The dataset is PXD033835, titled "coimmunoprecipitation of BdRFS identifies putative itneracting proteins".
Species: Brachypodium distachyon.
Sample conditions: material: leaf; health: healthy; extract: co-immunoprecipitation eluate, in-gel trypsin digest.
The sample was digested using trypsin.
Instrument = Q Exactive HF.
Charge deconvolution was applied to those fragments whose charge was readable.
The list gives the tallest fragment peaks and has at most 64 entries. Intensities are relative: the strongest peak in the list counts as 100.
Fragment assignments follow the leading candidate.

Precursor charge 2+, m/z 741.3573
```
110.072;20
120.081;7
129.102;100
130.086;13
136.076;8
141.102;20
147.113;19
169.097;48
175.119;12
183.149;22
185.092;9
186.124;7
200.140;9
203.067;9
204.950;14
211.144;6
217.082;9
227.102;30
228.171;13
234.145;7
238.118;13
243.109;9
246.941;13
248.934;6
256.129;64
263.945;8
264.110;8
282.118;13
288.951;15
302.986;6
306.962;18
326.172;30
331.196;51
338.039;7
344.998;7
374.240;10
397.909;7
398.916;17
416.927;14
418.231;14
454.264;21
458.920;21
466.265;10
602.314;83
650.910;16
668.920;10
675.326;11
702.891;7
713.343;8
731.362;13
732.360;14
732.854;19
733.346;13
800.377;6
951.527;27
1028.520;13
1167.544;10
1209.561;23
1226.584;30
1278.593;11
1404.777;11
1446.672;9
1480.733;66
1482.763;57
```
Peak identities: [(129.102, "y1-H2O"), (602.314, "y6"), (331.196, "y3"), (147.113, "y1"), (732.854, "parent-NH3++"), (418.231, "y4"), (732.360, "parent-H2O++"), (130.086, "y1-NH3"), (238.118, "PAS[-18.0106] internal"), (733.346, "b8-H2O"), (1028.520, "y10"), (731.362, "y7"), (217.082, "b2"), (713.343, "y7-H2O"), (234.145, "y2"), (800.377, "y8-H2O")]
Best match: SEPAS[-18.0106]PISEPSSPSK (70%); else SEPASPIS[-18.0106]EPSSPSK (10%)
Precursor neutral mass: 1480.700 Da